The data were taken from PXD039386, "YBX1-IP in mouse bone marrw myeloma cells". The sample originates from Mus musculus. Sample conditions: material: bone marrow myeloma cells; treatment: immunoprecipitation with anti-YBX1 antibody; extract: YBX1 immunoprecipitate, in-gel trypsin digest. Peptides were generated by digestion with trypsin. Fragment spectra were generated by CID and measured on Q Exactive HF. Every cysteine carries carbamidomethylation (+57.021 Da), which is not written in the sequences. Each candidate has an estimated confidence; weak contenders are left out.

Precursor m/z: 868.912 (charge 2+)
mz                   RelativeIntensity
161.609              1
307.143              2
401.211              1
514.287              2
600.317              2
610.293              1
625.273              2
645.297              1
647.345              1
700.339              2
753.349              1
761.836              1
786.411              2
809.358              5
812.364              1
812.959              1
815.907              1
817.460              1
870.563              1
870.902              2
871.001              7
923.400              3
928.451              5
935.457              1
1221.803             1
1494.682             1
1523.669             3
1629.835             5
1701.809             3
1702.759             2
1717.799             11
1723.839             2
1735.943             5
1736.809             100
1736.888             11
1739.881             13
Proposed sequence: LTALDYHNPSGFNCK (probable, 90%)
Formula: C76H113N21O24S
Calculated monoisotopic mass: 1735.7988 Da
Share of listed intensity explained: 59%
Bond coverage: 7 of 14
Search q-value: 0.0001
Protein's organism: Mus musculus
Stretches of unproven order: A3-D5, Y6-H7, P9-S10, G11-N13, C14-K15
Labelled peaks: {"y2": 307.143, "y5": 625.273, "y7": 809.358, "y8": 923.400, "y13^2": 761.836, "y14^2": 812.364, "b5": 514.287, "b8": 928.451, "precursor": 1736.809}